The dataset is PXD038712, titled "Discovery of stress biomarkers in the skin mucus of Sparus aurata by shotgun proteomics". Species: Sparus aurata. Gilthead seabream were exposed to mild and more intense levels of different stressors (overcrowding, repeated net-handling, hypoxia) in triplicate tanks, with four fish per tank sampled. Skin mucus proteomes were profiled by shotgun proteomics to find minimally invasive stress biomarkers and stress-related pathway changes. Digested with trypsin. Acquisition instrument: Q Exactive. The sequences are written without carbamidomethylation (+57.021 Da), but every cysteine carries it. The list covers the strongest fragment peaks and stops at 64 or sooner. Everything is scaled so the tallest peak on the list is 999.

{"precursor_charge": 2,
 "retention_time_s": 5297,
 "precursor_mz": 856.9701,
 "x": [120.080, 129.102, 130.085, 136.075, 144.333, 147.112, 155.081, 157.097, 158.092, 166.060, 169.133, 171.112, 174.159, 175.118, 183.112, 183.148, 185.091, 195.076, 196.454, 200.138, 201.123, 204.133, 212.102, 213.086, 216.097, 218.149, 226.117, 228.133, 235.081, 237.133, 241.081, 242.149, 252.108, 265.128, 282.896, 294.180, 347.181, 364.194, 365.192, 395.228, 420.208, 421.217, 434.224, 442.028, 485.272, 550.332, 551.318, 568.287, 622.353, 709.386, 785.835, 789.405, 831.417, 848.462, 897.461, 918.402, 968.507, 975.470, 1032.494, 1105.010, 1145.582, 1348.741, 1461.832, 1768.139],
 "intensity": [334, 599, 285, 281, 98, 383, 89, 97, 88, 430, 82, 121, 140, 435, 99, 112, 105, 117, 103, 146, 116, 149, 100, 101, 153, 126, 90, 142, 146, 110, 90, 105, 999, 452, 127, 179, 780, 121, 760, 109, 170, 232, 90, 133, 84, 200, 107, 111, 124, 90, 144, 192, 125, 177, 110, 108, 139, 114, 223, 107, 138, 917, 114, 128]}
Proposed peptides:
1) HNIPIAVATSSAGVTFK [firm, 99%]
Modifications: none | Theoretical neutral mass: 1711.9257 Da | Precursor mass error: -0.0 ppm | Matched intensity: 57% | Cleavages seen: 10 of 16 | Source protein: Pseudouridine-5'-phosphatase (PUDP, A0A671YEZ5) | Location: 108-124 | Species: Sparus aurata
Labelled peaks:
m/z 120.08: Imm-F
m/z 129.10: y1-H2O
m/z 130.09: y1-NH3
m/z 147.11: y1
m/z 157.10: int GV
m/z 171.11: int AV
m/z 183.11: int VT-H2O
m/z 200.14: int NI-CO
m/z 201.12: int VT
m/z 216.10: int SAG
m/z 228.13: int NI
m/z 235.08: b2-NH3
m/z 242.15: int AVA
m/z 252.11: b2
m/z 294.18: y2
m/z 347.18: b3-H2O
m/z 365.19: b3
m/z 395.23: y3
m/z 551.32: y5
m/z 622.35: y6
m/z 709.39: y7
m/z 848.46: p-NH3 2+
m/z 897.46: y9
m/z 968.51: y10
m/z 1145.58: b12-NH3
m/z 1348.74: y14
m/z 1461.83: y15